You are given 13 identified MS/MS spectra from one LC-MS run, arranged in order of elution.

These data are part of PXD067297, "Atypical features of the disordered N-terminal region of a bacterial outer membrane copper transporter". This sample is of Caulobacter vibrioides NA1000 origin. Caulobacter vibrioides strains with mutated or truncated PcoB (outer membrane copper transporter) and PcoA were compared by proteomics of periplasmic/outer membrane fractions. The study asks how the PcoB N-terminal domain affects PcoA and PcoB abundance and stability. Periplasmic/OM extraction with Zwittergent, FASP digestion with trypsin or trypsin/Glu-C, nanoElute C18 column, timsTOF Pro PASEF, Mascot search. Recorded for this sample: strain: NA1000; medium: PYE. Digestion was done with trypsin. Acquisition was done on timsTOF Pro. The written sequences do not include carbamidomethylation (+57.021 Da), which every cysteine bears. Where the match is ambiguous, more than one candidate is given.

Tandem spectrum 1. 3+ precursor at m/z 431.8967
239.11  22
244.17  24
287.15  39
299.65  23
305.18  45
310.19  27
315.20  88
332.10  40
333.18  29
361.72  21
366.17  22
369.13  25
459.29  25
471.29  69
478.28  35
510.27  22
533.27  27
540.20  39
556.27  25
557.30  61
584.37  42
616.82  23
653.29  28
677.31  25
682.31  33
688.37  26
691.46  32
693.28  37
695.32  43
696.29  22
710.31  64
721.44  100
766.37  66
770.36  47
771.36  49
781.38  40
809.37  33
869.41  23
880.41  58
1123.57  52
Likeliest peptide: AVNGCAHLGVAPK 0.99
Bond coverage: 7 of 12
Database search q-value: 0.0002
Peak labels: 244.17 -> y2; 315.20 -> y3; 332.10 -> NGC internal; 369.13 -> CAH internal; 471.29 -> y5; 584.37 -> y6; 682.31 -> a7; 693.28 -> b7-NH3; 710.31 -> b7; 721.44 -> y7; 880.41 -> b9; 1123.57 -> y11

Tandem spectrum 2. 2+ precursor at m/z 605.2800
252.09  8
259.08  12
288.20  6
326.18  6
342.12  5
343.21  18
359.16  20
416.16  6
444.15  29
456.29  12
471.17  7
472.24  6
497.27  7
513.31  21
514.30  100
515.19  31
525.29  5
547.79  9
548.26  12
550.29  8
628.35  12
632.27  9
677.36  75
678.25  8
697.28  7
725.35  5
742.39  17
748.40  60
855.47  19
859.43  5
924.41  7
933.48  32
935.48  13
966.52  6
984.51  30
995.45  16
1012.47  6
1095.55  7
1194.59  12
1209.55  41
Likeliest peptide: EM[Oxidation]GQAYPELR 0.99
Bond coverage: 5 of 9
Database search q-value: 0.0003
Peak labels: 259.08 -> b2-H2O; 288.20 -> y2; 444.15 -> b4-H2O; 497.27 -> y4-NH3; 514.30 -> y4; 515.19 -> b5-H2O; 677.36 -> y5; 678.25 -> b6-H2O; 748.40 -> y6; 859.43 -> y7-NH3; 933.48 -> y8; 1209.55 -> precursor

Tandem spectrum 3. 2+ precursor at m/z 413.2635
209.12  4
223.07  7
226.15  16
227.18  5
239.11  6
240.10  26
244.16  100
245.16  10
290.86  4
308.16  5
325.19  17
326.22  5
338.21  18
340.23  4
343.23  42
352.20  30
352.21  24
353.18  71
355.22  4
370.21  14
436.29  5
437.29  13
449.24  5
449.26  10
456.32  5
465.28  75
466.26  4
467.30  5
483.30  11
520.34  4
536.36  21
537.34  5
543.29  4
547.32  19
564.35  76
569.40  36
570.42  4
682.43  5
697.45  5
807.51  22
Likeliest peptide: QQLLVPK 0.99
Bond coverage: 5 of 6
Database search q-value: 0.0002
Peak labels: 226.15 -> y2-H2O; 227.18 -> LL internal; 239.11 -> b2-H2O; 240.10 -> b2-NH3; 244.16 -> y2; 343.23 -> y3; 352.20 -> b3-H2O; 353.18 -> b3-NH3; 370.21 -> b3; 456.32 -> y4; 465.28 -> b4-H2O; 466.26 -> b4-NH3; 483.30 -> b4; 564.35 -> b5-H2O; 569.40 -> y5; 697.45 -> y6

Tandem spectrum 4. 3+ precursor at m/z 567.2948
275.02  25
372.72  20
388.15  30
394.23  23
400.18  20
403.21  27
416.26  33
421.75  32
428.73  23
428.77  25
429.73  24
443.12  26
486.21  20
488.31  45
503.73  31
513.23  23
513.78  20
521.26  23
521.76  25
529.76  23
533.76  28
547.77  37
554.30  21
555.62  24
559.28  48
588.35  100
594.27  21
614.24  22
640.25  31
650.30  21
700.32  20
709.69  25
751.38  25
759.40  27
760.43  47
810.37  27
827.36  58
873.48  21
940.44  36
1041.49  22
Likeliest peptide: SNREPDGALTATAAAVR 0.90
Bond coverage: 5 of 16
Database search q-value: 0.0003
Peak labels: 416.26 -> y4; 547.77 -> b11-H2O++; 588.35 -> y6; 760.43 -> y8; 827.36 -> b8; 940.44 -> b9; 1041.49 -> b10

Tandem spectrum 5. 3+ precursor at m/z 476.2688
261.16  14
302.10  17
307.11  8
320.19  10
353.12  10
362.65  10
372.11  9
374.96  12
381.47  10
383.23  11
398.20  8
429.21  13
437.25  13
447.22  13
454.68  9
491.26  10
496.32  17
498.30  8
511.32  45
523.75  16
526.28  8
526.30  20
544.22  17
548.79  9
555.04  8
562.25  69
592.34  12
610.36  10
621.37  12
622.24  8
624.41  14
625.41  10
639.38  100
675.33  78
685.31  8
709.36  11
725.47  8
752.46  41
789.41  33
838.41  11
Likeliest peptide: GAKPTALLLDADNK 0.90
Bond coverage: 6 of 13
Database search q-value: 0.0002
Peak labels: 261.16 -> y2; 302.10 -> DAD internal; 320.19 -> b7++; 383.23 -> PTAL internal; 429.21 -> y4-H2O; 437.25 -> b5-H2O; 447.22 -> y4; 496.32 -> PTALL internal; 498.30 -> a6; 526.30 -> b6; 562.25 -> y5; 621.37 -> b7-H2O; 639.38 -> b7; 675.33 -> y6

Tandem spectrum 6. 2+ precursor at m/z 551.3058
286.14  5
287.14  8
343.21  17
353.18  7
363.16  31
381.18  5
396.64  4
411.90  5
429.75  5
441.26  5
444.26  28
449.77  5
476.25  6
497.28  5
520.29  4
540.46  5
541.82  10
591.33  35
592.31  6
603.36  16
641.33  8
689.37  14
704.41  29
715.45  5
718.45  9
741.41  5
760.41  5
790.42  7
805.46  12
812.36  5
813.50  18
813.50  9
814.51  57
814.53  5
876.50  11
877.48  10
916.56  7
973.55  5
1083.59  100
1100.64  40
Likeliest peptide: QPATLFTPAR 0.99
Bond coverage: 7 of 9
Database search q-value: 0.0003
Peak labels: 343.21 -> y3; 381.18 -> b4-NH3; 429.75 -> y8-H2O++; 444.26 -> y4; 591.33 -> y5; 641.33 -> b6-NH3; 704.41 -> y6; 805.46 -> y7; 876.50 -> y8; 973.55 -> y9

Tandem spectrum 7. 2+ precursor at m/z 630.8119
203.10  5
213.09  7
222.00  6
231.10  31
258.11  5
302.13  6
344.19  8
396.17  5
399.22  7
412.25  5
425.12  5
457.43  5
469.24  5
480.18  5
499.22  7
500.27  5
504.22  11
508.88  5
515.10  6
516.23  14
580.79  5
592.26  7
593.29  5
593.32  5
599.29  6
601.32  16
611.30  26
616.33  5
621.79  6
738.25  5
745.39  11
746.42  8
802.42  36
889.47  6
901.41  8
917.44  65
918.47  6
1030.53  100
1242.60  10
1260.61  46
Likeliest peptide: TELDGLPMQEK 0.90
Bond coverage: 4 of 10
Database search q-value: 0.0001
Peak labels: 203.10 -> a2; 213.09 -> b2-H2O; 231.10 -> b2; 258.11 -> QE internal; 344.19 -> b3; 399.22 -> LDGL internal; 516.23 -> b5; 611.30 -> b6-H2O; 745.39 -> y6; 802.42 -> y7; 917.44 -> y8; 1030.53 -> y9

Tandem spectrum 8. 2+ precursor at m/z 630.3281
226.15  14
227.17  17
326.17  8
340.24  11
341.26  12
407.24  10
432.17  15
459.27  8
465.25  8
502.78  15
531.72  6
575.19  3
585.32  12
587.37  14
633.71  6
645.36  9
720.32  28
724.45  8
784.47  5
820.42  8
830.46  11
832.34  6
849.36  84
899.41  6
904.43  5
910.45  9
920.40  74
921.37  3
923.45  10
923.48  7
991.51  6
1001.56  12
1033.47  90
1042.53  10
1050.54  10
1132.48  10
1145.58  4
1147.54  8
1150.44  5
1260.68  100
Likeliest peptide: ILLAEDDDSLR 0.90
Bond coverage: 4 of 10
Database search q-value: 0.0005
Peak labels: 227.17 -> b2; 720.32 -> y6; 832.34 -> y7-NH3; 849.36 -> y7; 920.40 -> y8; 1033.47 -> y9

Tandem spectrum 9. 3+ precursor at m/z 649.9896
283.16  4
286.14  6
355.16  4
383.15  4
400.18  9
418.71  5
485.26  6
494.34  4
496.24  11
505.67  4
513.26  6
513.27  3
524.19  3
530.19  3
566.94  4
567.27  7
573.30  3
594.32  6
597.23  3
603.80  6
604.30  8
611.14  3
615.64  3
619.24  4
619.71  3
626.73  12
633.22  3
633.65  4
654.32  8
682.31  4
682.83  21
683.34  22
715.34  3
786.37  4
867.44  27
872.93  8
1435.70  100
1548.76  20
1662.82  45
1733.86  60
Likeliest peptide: DVANIAGTGVVDQDFRDR 0.90
Bond coverage: 8 of 17
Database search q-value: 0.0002
Peak labels: 286.14 -> b3; 400.18 -> b4; 418.71 -> y6++; 496.24 -> b5-NH3; 603.80 -> y10++; 604.30 -> y10++ 13C; 654.32 -> y11++; 682.83 -> y12++; 683.34 -> y12++ 13C; 867.44 -> y16++; 1435.70 -> y13; 1662.82 -> y15; 1733.86 -> y16

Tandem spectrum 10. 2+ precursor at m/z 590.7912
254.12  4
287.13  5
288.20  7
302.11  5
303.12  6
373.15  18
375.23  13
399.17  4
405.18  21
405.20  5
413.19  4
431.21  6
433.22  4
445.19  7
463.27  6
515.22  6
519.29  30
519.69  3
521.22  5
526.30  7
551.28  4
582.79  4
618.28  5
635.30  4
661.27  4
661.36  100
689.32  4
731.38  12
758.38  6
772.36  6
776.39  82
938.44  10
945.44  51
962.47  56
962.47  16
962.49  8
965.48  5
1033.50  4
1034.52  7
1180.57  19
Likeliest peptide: FAWDAAGSSLR 0.99
Bond coverage: 7 of 10
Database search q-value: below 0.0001
Peak labels: 287.13 -> AAGS internal; 288.20 -> y2; 302.11 -> WD internal; 373.15 -> AWD internal; 375.23 -> y3; 519.29 -> y5; 661.36 -> y7; 758.38 -> y8-H2O; 776.39 -> y8; 945.44 -> y9-NH3; 962.47 -> y9; 1033.50 -> y10; 1180.57 -> precursor

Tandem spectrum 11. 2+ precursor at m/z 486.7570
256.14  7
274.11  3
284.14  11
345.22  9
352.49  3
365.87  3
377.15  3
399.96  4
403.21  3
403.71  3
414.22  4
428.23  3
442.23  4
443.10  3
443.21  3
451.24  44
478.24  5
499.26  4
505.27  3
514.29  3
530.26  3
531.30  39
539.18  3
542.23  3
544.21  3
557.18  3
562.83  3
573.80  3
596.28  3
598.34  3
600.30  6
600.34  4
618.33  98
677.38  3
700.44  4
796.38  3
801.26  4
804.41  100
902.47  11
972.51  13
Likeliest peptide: APWSWVAR 0.99
Bond coverage: 5 of 7
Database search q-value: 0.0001
Peak labels: 345.22 -> y3; 442.23 -> y7-H2O++; 451.24 -> y7++; 478.24 -> precursor-NH3++; 531.30 -> y4; 618.33 -> y5; 804.41 -> y6

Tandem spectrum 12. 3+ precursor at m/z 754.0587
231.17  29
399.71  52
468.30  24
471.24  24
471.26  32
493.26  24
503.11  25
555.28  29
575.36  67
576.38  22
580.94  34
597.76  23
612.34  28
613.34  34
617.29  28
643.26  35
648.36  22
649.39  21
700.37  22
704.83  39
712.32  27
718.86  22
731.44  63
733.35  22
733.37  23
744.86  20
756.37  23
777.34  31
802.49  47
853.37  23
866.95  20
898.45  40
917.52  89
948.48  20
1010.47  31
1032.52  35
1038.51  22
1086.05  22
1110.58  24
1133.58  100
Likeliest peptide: ALGGEAIANGSSVTDDAGVALMIK 0.90
Bond coverage: 8 of 23
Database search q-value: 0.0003
Peak labels: 575.36 -> y5; 612.34 -> b7; 731.44 -> y7; 802.49 -> y8; 917.52 -> y9; 1010.47 -> b12-H2O; 1032.52 -> y10; 1038.51 -> y22++; 1086.05 -> y23-H2O++; 1133.58 -> y11

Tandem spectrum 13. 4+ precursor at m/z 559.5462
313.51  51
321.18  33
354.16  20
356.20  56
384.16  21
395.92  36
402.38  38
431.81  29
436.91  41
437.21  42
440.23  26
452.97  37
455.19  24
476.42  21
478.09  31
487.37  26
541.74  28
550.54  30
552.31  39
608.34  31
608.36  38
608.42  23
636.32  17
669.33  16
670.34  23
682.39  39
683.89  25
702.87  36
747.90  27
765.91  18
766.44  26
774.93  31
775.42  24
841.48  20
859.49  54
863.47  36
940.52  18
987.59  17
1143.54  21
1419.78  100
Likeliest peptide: QGWLTTEGFLDKIDENLKK 0.90
Bond coverage: 5 of 18
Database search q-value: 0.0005
Peak labels: 354.16 -> b3-H2O; 608.36 -> y10++; 669.33 -> b6-H2O; 765.91 -> y13-H2O++; 774.93 -> y13++; 841.48 -> y7-H2O; 859.49 -> y7; 987.59 -> y8; 1419.78 -> y12